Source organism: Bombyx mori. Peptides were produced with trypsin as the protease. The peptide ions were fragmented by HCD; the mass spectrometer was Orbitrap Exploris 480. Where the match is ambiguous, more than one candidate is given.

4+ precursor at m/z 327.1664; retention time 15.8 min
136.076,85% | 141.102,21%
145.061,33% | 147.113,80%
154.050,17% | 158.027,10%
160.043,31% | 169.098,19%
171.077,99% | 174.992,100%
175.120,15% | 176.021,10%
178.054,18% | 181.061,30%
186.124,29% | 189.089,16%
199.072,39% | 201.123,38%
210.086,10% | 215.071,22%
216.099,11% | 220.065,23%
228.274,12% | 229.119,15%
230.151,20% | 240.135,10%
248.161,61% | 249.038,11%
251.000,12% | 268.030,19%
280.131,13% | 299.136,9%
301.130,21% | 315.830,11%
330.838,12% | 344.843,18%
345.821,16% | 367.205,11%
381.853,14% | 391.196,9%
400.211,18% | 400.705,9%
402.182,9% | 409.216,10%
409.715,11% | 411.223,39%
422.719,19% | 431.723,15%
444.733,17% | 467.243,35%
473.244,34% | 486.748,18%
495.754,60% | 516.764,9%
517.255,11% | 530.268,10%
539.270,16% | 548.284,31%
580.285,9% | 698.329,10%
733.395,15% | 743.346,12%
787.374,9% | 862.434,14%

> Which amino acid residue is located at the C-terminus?
Lysine (K).

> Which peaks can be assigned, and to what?
ion	m/z
y(1)	147.113
y(2)	248.161
y(3)	411.223
y(4)	548.284
y(5)	733.395
y(5)²⁺	367.205
y(6)	862.434
y(6)²⁺	431.723
y(7)²⁺	467.243
y(8)²⁺	495.754
y(8)³⁺	330.838
y(9)²⁺	539.270
b(2)	229.119
y(2)-H2O	230.151
y(4)-H2O	530.268
y(6)-H2O²⁺	422.719
y(8)-H2O²⁺	486.748
a(2)	201.123
int. SGA	216.099
imm(Y)	136.076

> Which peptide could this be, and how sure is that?
VESGAEK[Carbamidomethyl]HYTK
How sure: 0.90
Other possibilities: -